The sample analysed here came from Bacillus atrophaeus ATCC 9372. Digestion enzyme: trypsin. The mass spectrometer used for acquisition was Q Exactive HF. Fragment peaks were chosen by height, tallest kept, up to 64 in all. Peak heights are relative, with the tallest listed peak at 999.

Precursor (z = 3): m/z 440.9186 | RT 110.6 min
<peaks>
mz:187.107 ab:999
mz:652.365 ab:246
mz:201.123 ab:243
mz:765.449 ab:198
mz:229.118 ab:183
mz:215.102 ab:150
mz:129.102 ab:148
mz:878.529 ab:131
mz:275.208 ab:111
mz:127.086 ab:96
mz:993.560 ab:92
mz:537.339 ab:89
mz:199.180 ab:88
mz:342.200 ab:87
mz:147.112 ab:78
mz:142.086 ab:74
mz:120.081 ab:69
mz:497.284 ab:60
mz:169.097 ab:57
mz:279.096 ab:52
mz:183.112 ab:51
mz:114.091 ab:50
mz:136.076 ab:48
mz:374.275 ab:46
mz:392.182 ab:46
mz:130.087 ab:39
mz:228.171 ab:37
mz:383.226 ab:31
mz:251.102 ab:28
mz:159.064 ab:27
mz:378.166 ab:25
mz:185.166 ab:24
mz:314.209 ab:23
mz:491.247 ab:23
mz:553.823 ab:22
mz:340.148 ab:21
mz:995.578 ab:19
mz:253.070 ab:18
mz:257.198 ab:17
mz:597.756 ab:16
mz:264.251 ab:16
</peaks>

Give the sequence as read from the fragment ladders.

The precursor ion at m/z 440.9186 carries charge 3+, so its neutral mass is 1319.734 Da.

In the y series, reading runs from the C-terminus and begins at water plus a proton (19.018):
y1 147.112: +128.094 = K
y2 275.208: +128.096 = K
y3 374.275: +99.067 = V
y4 537.339: +163.064 = Y
y5 652.365: +115.026 = D
y6 765.449: +113.084 = L/I
y7 878.529: +113.080 = L/I
y8 993.560: +115.031 = D
Mass difference, last y ion to MH+: 327.18 = a gap of unknown composition

Result: {327.18}DLLDYVKK, incomplete where a mass is shown. Any L could be I.

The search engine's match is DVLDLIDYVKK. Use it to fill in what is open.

DVL accounts for the 327.18 gap (calc. 327.179).
Total: 1319.734 Da calculated, 1319.734 Da from the precursor.

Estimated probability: 99%
Assignments:
m/z 187.107: a2
m/z 652.365: y5
m/z 201.123: int. LD-CO
m/z 765.449: y6
m/z 229.118: int. LD
m/z 215.102: b2
m/z 129.102: y1-H2O
m/z 878.529: y7
m/z 275.208: y2
m/z 993.560: y8
m/z 537.339: y4
m/z 342.200: int. LDL
m/z 147.112: y1
m/z 497.284: y8^2+
m/z 279.096: int. DY
m/z 136.076: Y immonium
m/z 374.275: y3
m/z 392.182: int. IDY
m/z 130.087: y1-NH3
m/z 228.171: int. VK
m/z 383.226: y6^2+
m/z 251.102: int. DY-CO
m/z 378.166: int. DYV
m/z 491.247: int. IDYV
m/z 553.823: y9^2+
m/z 257.198: y2-H2O